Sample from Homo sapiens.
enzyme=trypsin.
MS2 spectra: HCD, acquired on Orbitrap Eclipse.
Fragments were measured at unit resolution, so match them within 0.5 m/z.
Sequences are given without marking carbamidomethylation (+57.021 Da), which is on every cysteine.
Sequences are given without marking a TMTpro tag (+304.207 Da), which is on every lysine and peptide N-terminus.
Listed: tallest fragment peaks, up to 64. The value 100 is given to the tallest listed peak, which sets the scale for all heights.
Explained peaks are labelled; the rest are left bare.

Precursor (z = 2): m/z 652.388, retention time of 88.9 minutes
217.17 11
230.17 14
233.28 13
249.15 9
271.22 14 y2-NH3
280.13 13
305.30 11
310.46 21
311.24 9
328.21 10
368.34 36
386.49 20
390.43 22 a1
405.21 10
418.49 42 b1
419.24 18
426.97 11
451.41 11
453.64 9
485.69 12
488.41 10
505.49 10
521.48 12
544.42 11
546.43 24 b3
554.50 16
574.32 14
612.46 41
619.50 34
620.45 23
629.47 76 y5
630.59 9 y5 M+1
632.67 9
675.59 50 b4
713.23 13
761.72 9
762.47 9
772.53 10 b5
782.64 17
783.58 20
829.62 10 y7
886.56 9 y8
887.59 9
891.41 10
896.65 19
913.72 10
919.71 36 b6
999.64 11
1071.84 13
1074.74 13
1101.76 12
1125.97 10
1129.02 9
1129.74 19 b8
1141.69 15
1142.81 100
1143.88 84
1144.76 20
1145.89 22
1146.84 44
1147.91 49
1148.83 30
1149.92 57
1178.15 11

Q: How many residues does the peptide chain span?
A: Residues: 9.

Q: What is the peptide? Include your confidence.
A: LGAEPFPLR (prob. 0.99)

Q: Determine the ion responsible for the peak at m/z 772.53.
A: Ion: b5. m/z: 772.53. Corresponds to the first 5 residues (LGAEP), charge 1+.

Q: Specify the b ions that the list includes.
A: b1, b3, b4, b5, b6 and b8.

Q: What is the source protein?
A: TRPM8 channel-associated factor 1 (TCAF1, Q9Y4C2), residues 701 to 709.